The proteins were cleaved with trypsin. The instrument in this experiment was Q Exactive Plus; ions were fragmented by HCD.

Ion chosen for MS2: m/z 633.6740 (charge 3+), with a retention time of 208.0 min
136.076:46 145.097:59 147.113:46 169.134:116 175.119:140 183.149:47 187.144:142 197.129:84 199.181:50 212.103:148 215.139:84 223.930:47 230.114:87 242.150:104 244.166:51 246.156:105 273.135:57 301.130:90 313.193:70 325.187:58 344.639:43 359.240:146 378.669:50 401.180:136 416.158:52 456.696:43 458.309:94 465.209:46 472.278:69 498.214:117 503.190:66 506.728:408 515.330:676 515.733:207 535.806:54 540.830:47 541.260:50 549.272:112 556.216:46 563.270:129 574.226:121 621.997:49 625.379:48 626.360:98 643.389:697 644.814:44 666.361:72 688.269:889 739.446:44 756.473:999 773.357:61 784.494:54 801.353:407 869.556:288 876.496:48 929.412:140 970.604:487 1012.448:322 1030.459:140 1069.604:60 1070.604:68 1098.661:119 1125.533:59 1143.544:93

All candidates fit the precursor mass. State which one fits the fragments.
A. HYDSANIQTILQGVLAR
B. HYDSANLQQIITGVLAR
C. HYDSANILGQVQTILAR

HYDSANIQTILQGVLAR, listed as A.

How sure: 99%
Peak identities: 756.473 y7, 688.269 b6, 643.389 y6, 515.330 y5, 970.604 y9, 506.728 b9-H2O²⁺, 801.353 b7, 1012.448 b9-H2O, 869.556 y8, 515.733 b9²⁺, 212.103 internal-QT-H2O, 359.240 y3, 187.144 internal-TI-CO, 175.119 y1, 929.412 b8, 1030.459 b9, 401.180 b7²⁺, 563.270 b10-H2O²⁺, 574.226 b5, 1098.661 y10, 246.156 y2, 242.150 internal-IQ, 626.360 y6-NH3, 458.309 y4, 1143.544 b10, 301.130 b2, 230.114 internal-QT, 215.139 internal-TI, 197.129 internal-TI-H2O, 503.190 b4, 773.357 a7, 1125.533 b10-H2O, 273.135 a2, 416.158 b3, 540.830 y10-H2O²⁺, 465.209 b8²⁺, 136.076 imm Y, 556.216 b5-H2O, 739.446 y7-NH3, 344.639 b6²⁺, 456.696 b8-NH3²⁺